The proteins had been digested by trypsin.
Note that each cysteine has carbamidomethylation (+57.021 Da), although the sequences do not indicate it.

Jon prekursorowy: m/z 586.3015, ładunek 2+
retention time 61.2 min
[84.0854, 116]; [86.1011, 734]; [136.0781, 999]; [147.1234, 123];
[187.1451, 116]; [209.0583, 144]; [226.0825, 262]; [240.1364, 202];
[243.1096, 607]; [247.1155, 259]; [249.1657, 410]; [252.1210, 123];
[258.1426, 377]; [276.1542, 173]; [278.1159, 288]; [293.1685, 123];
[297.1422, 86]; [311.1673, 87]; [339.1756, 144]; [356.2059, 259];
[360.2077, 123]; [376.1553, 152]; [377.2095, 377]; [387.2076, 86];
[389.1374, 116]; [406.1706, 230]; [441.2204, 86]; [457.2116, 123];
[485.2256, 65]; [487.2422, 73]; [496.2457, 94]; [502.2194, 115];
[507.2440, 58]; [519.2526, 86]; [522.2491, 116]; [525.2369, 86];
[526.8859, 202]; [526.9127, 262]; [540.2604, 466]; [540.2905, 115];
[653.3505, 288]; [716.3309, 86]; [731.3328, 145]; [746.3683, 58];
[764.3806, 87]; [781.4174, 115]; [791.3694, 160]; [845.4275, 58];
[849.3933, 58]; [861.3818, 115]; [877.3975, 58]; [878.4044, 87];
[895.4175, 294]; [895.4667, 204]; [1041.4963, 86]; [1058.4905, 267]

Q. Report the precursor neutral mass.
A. Computed: 1170.588 Da. Method: (m/z − 1.00728) × 2.

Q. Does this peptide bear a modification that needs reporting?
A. No.

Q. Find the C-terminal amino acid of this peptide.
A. K, that is, lysine.

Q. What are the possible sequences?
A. IYNQIYTEK
Estimated confidence: 99%

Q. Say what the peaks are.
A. y2 +EK = 276.15, y3 +T = 377.21, y4 +Y = 540.26, y5 +I = 653.35, y6 +Q = 781.42, y7 +N = 895.47, y8 +Y = 1058.49, b4 = 519.25, y2-H2O = 258.14, y4-H2O = 522.25, y6-NH3 = 764.38, y7-NH3 = 878.40, y8-NH3 = 1041.50, b4-NH3 = 502.22, a2 = 249.17, YNQ internal = 406.17, IYTE internal = 507.24, immonium Y = 136.08

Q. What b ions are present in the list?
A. b4.

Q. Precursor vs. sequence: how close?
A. Theoretical m/z 586.3033; mass error -3.1 ppm.

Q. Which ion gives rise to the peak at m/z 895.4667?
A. m/z 895.4667: y7, the last 7 residues (NQIYTEK), charge 1+.